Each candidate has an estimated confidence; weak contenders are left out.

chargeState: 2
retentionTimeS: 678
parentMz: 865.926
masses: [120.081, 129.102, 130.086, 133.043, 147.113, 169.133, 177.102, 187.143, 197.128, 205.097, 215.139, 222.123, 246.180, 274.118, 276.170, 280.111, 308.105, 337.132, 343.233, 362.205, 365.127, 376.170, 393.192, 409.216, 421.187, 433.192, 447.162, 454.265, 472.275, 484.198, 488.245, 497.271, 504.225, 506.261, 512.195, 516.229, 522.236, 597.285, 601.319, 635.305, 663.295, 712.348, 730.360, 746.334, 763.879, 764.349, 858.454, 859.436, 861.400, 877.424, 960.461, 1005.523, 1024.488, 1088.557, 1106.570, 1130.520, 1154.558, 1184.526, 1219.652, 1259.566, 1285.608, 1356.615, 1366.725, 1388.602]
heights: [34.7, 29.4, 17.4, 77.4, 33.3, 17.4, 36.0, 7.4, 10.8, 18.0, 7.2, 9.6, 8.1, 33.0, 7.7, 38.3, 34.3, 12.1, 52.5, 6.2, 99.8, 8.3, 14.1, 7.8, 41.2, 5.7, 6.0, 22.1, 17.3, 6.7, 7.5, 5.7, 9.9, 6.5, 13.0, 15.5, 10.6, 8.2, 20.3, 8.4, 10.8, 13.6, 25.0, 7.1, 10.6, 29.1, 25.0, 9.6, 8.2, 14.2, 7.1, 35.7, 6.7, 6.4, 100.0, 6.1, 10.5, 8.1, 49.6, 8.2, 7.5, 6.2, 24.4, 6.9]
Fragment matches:
147.113: y1 +K
246.180: y2 +V
343.233: y3 +P
472.275: y4 +E
601.319: y5 +E
730.360: y6 +E
858.454: y7 +K
1005.523: y8 +F
1106.570: y9 +T
1219.652: y10 +I
1366.725: y11 +F
763.879: y12^2 +C(cam)
205.097: b2 +GF
365.127: b3 +C(cam)
512.195: b4 +F
1259.566: b10
129.102: y1-H2O
130.086: y1-NH3
454.265: y4-H2O
712.348: y6-H2O
1088.557: y9-H2O
177.102: a2
337.132: a3
484.198: a4
169.133: internal PV-CO
187.143: internal IT-CO
197.128: internal PV
215.139: internal IT
276.170: internal FK
280.111: internal FC(cam)-CO
308.105: internal FC(cam)
362.205: internal FIT
421.187: internal C(cam)FI
506.261: internal TFKE
516.229: internal KEEE
522.236: internal C(cam)FIT
120.081: imm(F)
133.043: imm(C(cam))
Candidate peptides:
#1 GFC(cam)FITFKEEEPVK [0.99]
Modified residues: carbamidomethylation on C3
Calculated mass: 1729.8385 Da
Explained intensity: 79%
Neutral mass: 1729.837 Da
Residues the ladder does not order: G1-F2

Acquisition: The data also served to build spectral libraries for DIA and PRM assays of SARS-CoV-2 proteins. Cell line proteomes, likely fractionated for deep coverage and in part stable isotope labelled; LC-MS/MS on Orbitrap Fusion Lumos; reprocessed with MaxQuant. The protease used was trypsin. The data come from Orbitrap Fusion Lumos.